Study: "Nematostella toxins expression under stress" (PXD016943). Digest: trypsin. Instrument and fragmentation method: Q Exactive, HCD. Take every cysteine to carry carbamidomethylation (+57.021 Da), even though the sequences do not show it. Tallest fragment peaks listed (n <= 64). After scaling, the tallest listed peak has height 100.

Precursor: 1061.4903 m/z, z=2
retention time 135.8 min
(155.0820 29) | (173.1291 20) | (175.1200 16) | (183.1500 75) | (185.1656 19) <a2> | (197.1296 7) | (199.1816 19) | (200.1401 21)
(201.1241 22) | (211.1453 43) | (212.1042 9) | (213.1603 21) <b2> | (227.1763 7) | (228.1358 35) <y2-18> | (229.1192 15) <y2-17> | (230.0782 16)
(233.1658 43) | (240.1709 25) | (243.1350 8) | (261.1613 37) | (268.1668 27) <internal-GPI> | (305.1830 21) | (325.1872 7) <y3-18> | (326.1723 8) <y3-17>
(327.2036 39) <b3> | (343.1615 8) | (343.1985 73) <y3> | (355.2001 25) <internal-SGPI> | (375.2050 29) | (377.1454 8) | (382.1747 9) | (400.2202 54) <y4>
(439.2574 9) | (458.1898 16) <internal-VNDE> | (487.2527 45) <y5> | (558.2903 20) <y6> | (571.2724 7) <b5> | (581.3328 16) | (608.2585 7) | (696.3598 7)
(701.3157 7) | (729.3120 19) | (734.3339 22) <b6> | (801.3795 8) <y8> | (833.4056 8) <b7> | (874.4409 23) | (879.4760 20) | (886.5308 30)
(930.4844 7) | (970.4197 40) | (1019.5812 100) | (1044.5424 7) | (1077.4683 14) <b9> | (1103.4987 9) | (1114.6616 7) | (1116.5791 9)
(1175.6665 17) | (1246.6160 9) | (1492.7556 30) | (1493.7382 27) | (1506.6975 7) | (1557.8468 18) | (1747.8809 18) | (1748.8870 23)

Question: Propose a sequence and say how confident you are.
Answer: {"LVNDEYVEDMLNEASGPIN": "99%"}

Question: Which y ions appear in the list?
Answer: y3, y4, y5, y6 and y8.

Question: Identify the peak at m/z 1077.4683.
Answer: m/z 1077.4683 = b9; the first 9 residues (LVNDEYVED), charge 1+.

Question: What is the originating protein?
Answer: EF-hand domain-containing protein (NEMVEDRAFT_v1g184228, A7S0P5), residues 40 to 58.

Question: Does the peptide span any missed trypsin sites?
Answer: No, none.